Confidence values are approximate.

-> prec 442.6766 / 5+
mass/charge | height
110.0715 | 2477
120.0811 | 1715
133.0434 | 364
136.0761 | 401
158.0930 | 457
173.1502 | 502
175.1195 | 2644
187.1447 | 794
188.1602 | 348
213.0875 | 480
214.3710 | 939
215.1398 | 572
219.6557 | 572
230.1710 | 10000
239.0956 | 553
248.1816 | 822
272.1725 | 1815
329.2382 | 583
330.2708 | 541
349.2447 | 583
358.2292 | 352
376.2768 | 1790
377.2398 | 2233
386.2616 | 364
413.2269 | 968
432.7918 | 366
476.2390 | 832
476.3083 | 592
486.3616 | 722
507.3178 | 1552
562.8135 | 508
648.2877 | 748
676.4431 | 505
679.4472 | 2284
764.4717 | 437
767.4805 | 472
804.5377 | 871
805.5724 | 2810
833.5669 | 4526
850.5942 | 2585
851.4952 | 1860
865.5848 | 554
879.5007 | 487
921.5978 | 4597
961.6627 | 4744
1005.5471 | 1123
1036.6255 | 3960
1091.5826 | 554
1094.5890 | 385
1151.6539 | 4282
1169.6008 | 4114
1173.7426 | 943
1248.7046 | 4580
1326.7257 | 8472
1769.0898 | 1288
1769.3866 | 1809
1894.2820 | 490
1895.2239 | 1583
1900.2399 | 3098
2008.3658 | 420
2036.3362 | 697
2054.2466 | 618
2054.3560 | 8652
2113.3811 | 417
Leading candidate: FVK[TMT6plex]K[TMT6plex]PDDGK[TMT6plex]MK[TMT6plex]
Reliability: firm
Theoretical neutral mass: 2208.3476 Da; Share of listed intensity explained: 34%; Bonds covered: 7 of 10; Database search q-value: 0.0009; From protein: Lactoylglutathione lyase (GLO1, Q04760); Residues: 149-159; Species: Homo sapiens; Measured neutral mass: 2208.347 Da; Order taken from the database: F1-K4
Matched peaks:
imm F: 120.0811
whole tag: 230.1710
y1+: 376.2768
y3++: 432.7918
y2+: 507.3178
y4+: 921.5978
b4+: 961.6627
y5+: 1036.6255
y6+: 1151.6539
b6+: 1173.7426
y7+: 1248.7046

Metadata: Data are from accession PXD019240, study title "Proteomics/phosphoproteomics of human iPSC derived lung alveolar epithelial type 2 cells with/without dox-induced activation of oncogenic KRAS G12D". Sample organism: Homo sapiens. Peptides were produced with trypsin as the protease. Measurements were performed with Q Exactive HF-X as the instrument. Note that fragments of known charge are reported as if singly charged.